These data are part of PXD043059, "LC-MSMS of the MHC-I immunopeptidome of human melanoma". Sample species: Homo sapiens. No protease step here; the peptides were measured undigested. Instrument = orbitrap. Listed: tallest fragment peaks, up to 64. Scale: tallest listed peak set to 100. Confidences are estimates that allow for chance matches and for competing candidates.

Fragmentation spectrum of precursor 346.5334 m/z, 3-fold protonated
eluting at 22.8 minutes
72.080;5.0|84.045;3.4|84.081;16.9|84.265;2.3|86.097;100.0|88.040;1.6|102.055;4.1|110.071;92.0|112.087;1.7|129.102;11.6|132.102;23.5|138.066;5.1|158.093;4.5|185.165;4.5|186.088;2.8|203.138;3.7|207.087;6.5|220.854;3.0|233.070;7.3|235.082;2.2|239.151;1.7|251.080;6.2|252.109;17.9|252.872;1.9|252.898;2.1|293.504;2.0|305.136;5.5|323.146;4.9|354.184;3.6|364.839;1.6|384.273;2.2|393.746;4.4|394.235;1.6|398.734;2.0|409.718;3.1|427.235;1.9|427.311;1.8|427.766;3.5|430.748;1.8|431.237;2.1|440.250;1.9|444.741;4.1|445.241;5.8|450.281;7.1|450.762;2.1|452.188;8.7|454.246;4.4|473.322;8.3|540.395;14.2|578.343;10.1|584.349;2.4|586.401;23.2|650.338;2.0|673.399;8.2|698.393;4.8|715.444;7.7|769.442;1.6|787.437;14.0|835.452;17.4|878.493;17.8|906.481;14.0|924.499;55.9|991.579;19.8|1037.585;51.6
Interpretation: HNAEVRKAL
ID confidence: 99%
Molecular formula: C44H76N16O13
Precursor error: +0.6 ppm
Matched intensity: 66%
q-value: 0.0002
Taxon: Homo sapiens
Neutral mass: 1036.578 Da
Residues whose order the peaks leave open: V5-R6
Ions assigned: 86.097 immonium L/I | 110.071 immonium H | 1037.585 p | 132.102 y1 | 586.401 y5 | 252.109 b2 | 878.493 a8 | 835.452 b7 | 84.081 immonium K-NH3 | 906.481 b8 | 452.188 b4 | 715.444 y6 | 305.136 b3-H2O | 72.080 immonium V | 323.146 b3 | 158.093 int(NA-CO) | 393.746 y7++ | 102.055 immonium E | 444.741 b8-H2O++ | 203.138 y2 | 354.184 b6++ | 84.045 immonium E-H2O | 409.718 b7-NH3++ | 186.088 int(NA) | 235.082 b2-NH3 | 384.273 int(VRK) | 450.762 y8++ | 112.087 immonium R-NH3